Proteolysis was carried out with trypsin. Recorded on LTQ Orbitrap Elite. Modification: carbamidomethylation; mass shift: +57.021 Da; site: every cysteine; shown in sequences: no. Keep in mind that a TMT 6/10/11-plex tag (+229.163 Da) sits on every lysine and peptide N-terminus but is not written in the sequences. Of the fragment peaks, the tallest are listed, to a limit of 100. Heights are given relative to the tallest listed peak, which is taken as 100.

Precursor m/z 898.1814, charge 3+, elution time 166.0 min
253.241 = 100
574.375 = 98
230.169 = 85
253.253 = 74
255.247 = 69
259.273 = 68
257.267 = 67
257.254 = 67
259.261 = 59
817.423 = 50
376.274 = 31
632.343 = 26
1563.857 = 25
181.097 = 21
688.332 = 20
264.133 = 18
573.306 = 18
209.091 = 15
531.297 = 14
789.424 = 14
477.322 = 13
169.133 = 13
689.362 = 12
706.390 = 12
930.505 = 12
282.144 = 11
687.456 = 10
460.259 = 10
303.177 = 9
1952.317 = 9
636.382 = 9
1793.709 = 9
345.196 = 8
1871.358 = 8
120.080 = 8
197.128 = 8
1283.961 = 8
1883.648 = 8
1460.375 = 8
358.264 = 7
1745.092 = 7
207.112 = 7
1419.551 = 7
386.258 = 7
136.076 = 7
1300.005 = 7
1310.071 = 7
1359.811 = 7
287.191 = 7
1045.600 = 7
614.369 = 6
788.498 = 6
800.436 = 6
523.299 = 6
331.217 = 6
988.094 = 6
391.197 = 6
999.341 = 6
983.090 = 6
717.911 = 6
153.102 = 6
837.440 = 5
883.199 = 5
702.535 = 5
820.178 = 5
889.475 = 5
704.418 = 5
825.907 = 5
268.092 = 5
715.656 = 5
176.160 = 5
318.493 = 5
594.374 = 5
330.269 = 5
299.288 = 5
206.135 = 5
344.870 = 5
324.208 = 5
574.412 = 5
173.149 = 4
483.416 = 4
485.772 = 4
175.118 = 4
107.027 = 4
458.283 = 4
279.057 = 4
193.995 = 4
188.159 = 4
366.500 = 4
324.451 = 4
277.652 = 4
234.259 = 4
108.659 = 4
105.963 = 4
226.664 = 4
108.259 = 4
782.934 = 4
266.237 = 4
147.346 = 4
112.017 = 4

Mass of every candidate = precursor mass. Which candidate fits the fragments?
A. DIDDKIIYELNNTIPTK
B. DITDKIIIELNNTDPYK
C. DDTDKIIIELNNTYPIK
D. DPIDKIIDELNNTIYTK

It is A, DIDDKIIYELNNTIPTK. Matching b and y ions: 13 for A, 4 for B, 2 for C and 3 for D.

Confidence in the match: almost certain
Peak labels: Y immonium at 136.076, tag ion at 230.169, b1 at 345.196, y1-H2O at 358.264, y1 at 376.274, b2 at 458.283, y2 at 477.322, b5++ at 523.299, b3 at 573.306, y3 at 574.375, b7++ at 636.382, y4 at 687.456, b4 at 688.332, b8++ at 717.911, y5 at 788.498, b9 at 1563.857